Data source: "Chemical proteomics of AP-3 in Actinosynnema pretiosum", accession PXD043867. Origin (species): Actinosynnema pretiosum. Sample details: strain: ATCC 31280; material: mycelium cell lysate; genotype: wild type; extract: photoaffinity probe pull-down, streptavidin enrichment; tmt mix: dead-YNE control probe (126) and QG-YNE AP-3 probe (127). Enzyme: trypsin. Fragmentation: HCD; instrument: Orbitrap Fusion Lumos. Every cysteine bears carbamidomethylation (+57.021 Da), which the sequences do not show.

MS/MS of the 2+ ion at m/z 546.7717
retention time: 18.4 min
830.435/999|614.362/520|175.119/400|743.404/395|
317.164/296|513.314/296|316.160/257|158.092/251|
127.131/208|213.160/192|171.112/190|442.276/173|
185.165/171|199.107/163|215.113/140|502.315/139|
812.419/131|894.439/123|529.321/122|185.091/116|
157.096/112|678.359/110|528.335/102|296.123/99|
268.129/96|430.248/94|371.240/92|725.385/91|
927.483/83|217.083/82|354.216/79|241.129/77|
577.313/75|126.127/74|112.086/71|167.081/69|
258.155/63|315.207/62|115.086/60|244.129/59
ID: TPSETAALM[+15.9949]R
Confidence: 90%
Molecular formula: C44H77N13O17S; Bond coverage: 4 of 9; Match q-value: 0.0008; Measured neutral mass: 1091.529 Da
Peaks accounted for:
112.086  immonium R-NH3
158.092  y1-NH3
171.112  a2
175.119  y1
199.107  b2
244.129  int. TAA
258.155  y2-CH4SO
268.129  b3-H2O
371.240  y3-CH4SO
442.276  y4-CH4SO
513.314  y5-CH4SO
577.313  y5
614.362  y6-CH4SO
678.359  y6
743.404  y7-CH4SO
830.435  y8-CH4SO
894.439  y8
927.483  y9-CH4SO